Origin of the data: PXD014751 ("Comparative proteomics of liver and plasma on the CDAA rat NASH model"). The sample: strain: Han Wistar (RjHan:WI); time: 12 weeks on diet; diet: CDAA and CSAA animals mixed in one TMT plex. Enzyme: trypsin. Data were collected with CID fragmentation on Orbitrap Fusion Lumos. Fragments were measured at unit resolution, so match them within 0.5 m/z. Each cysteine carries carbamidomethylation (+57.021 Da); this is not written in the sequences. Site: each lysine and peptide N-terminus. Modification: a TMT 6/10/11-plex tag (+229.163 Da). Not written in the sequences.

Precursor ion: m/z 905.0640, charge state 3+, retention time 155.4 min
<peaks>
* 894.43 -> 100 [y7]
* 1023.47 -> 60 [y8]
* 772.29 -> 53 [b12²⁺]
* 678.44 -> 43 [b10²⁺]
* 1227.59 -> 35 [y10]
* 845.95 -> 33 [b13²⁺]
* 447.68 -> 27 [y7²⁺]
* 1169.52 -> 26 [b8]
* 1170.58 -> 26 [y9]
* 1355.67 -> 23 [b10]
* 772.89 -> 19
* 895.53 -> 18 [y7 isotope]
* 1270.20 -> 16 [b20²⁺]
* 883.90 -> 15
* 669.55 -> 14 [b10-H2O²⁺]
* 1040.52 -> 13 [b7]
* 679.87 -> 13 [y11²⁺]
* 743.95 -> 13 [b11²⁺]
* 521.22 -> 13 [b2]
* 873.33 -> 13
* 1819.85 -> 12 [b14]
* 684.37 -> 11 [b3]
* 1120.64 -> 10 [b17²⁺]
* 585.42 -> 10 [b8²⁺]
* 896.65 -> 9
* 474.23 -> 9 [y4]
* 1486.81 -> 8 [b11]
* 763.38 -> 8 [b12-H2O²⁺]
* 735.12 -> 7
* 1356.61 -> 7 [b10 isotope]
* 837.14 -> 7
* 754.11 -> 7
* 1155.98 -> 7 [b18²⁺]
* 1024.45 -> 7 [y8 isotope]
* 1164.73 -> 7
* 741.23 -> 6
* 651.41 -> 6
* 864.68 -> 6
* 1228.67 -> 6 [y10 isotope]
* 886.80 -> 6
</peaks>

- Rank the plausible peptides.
  YQYGGNQEGEMGFEPCYAEVR [confident]

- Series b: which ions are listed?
  b2, b3, b7, b8, b10, b11, b12, b13, b14, b17, b18 and b20.

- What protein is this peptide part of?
  Ectonucleoside triphosphate diphosphohydrolase 5 (Entpd5, Q6P6S9), residues 287 to 307.

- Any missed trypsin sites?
  No site was missed.

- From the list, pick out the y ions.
  y4, y7, y8, y9, y10 and y11.